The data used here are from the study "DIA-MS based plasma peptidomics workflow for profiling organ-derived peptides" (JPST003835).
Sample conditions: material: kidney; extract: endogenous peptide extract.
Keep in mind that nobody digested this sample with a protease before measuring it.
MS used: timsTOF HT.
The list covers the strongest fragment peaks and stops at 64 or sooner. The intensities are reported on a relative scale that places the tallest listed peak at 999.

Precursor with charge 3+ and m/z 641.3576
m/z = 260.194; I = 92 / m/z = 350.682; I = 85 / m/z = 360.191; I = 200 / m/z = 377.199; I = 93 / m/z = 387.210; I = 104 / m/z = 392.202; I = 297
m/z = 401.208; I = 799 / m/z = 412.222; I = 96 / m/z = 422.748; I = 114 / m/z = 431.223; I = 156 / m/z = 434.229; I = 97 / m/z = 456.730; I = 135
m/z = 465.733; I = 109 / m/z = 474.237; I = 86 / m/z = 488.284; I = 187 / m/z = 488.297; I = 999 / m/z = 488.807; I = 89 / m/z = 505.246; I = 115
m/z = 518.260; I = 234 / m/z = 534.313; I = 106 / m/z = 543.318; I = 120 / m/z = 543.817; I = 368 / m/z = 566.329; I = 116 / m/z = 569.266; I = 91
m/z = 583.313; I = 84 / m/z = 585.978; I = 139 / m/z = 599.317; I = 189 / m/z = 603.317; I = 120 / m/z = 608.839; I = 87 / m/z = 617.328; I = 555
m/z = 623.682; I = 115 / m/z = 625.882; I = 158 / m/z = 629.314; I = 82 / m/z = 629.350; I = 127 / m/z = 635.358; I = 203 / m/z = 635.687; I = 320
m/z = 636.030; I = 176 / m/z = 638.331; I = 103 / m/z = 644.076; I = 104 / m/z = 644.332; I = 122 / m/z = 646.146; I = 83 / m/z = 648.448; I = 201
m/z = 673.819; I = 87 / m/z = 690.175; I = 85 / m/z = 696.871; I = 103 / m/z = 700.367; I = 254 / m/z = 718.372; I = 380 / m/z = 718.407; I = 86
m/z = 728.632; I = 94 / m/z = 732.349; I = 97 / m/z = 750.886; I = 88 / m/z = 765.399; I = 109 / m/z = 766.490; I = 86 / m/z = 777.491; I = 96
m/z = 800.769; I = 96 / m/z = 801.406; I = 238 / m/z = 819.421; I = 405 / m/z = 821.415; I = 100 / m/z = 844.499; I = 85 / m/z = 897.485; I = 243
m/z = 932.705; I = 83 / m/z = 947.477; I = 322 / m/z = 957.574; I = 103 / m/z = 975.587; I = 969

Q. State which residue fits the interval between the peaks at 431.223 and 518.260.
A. It works out to 87.037, which fits serine (S) (residue mass 87.032).

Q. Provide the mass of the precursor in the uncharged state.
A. 1921.051 Da, where the mass equals 3 times (m/z − 1.00728).

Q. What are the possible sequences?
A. KSSGASVTTQPTEFKIKL
Certainty: high, 99%
Competing matches: none found

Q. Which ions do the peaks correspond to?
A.
y2+	260.19
b8-H2O++	350.68
b4+	360.19
b9-H2O++	401.21
b5+	431.22
b10-NH3++	465.73
b10++	474.24
y8++	488.30
b6+	518.26
y9-H2O++	543.32
y9-NH3++	543.82
b7-H2O+	599.32
PTEFK internal	603.32
b7+	617.33
b13-NH3++	629.31
precursor-H2O+++	635.36
precursor-NH3+++	635.69
y5+	648.45
b8-H2O+	700.37
b8+	718.37
y6+	777.49
b9-H2O+	801.41
b9+	819.42
y17++	897.49
b10+	947.48
y8-H2O+	957.57
y8+	975.59

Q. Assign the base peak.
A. Ion: y8++. m/z: 488.297. Corresponds to the last 8 residues (PTEFKIKL), charge 2+.

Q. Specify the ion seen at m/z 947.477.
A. m/z 947.477 corresponds to b10+, i.e. the first 10 residues (KSSGASVTTQ), charge 1+.

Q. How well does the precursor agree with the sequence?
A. Since the calculated m/z is 641.3580, the error works out to -0.6 ppm.